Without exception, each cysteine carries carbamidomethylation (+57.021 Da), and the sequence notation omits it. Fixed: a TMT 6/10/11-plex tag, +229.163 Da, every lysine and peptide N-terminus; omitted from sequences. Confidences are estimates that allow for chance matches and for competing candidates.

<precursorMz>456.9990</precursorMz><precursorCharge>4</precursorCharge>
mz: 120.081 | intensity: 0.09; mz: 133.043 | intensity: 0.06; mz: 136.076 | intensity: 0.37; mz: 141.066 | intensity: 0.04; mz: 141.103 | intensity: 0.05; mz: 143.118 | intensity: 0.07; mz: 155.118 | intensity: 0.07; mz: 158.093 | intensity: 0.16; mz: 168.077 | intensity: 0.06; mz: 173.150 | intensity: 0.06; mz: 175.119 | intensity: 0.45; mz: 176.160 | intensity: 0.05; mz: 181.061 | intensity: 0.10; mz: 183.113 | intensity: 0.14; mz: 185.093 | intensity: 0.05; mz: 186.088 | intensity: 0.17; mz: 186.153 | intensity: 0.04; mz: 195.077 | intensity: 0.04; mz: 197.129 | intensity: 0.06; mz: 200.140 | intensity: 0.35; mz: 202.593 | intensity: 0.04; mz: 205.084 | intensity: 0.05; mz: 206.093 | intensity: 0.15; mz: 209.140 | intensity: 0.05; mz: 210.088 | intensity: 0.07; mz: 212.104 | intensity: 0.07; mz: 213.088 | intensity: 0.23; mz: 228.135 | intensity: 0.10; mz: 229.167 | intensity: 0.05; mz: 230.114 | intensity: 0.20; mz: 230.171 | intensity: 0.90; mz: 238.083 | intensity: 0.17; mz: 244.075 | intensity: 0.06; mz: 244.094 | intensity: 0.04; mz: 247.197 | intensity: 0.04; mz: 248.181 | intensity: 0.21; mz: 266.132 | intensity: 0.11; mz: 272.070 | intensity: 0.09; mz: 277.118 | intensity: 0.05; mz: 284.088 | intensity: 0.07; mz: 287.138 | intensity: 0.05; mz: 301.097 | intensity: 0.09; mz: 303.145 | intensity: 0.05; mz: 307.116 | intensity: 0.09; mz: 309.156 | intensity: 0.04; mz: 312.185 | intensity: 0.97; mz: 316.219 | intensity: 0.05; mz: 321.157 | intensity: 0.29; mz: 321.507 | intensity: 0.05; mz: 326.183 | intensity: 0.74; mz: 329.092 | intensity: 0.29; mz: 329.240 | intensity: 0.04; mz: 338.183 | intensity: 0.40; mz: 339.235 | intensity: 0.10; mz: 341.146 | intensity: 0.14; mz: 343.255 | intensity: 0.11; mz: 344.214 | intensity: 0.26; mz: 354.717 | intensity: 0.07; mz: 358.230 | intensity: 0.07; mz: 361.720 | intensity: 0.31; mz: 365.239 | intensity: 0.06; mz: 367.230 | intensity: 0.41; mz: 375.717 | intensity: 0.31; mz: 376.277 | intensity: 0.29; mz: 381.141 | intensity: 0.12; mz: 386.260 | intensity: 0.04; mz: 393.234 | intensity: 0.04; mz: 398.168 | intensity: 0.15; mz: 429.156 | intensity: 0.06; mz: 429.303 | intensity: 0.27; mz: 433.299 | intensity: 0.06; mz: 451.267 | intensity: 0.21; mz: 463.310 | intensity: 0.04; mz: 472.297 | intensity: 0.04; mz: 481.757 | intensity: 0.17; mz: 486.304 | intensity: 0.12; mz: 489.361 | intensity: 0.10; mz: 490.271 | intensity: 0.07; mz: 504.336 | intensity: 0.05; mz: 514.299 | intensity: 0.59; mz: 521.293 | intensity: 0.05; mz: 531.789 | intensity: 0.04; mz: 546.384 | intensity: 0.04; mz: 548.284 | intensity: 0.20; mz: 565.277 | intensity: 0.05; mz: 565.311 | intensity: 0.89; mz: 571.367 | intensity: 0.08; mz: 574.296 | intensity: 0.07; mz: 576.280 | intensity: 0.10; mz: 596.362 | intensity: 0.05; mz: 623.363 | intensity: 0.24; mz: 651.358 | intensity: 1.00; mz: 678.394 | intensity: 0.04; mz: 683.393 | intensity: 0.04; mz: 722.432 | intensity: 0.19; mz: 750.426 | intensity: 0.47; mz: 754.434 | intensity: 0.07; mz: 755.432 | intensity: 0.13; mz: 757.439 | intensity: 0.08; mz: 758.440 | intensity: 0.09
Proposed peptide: HFHVPDQGINIYR
Match confidence: 99%
Modified residues: only the fixed ones; Elemental formula: C81[13C]4H126N23[15N]O21; Calculated mass: 1823.9634 Da; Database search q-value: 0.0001; Protein: Actin-binding LIM protein 1 (Ablim1, Q8K4G5); Organism: Mus musculus; Neutral mass: 1823.967 Da; Order not fixed by the main ion series: P5-D6, Q7-G8
Matched peaks:
651.358 b3
230.171 whole tag
565.311 y4
326.183 b3²⁺
514.299 b2
750.426 b4
175.119 y1
367.230 b1
338.183 y2
136.076 imm. Y
200.140 internal IN-CO
375.717 b4²⁺
321.157 y2-NH3
623.363 a3
213.088 internal PD
451.267 y3
548.284 y4-NH3
722.432 a4
186.088 internal QG
481.757 b6²⁺
158.093 y1-NH3
398.168 internal PDQG
341.146 internal PDQ
486.304 a2
228.135 internal IN
339.235 a1
120.081 imm. F
574.296 b8²⁺
197.129 internal VP
185.093 internal PD-CO
321.507 b6³⁺
678.394 y5
244.094 internal DQ

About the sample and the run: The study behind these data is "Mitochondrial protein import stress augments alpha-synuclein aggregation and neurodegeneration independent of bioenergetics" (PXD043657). Derived from Mus musculus. Recorded for this sample: material: spinal cord, Triton X-100 insoluble fraction; extract: 0.5% Triton X-100 insoluble fraction. enzyme=trypsin. The data come from Orbitrap Fusion Lumos.